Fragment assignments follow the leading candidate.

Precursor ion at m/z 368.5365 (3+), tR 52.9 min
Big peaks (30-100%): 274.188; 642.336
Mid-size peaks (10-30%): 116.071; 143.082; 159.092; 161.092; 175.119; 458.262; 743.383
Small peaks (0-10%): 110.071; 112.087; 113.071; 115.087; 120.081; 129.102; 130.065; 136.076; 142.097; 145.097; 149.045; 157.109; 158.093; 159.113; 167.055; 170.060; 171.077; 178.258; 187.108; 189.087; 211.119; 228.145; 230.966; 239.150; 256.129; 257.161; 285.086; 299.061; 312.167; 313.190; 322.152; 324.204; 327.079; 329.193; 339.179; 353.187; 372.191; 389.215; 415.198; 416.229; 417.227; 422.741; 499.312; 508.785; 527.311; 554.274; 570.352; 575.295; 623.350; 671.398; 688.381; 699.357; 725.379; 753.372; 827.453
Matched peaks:
y(1) +R 175.119
y(2) +V 274.188
y(3) +D 389.215
y(4) +W 575.295
y(5) +I 688.381
y(6) 2+ +R 422.741
y(7) 2+ +A 458.262
y(8) 2+ +T 508.785
b(2) +ST 189.087
b(4) +AR 416.229
y(1)-H2O 157.109
y(1)-NH3 158.093
y(2)-NH3 257.161
y(3)-NH3 372.191
y(6)-NH3 827.453
b(2)-H2O 171.077
a(2) 161.092
internal AR 228.145
internal TAR 329.193
internal IWD 415.198
internal ARIW 527.311
Imm-R-NH3 112.087
Imm-W 159.092
Peptide: STARIWDVR, probability 0.99
Modifications: none
Formula: C48H78N16O14
Share of listed intensity explained: 53%
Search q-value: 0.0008
Protein's organism: Homo sapiens
Measured neutral mass: 1102.588 Da

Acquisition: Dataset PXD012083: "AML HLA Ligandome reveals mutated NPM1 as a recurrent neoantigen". Biological source: Homo sapiens. Recorded for this sample: clinical group: acute myeloid leukemia; extract: HLA-bound peptides (immunoprecipitation). Prep note: protease digestion skipped. Peptides were fragmented with HCD.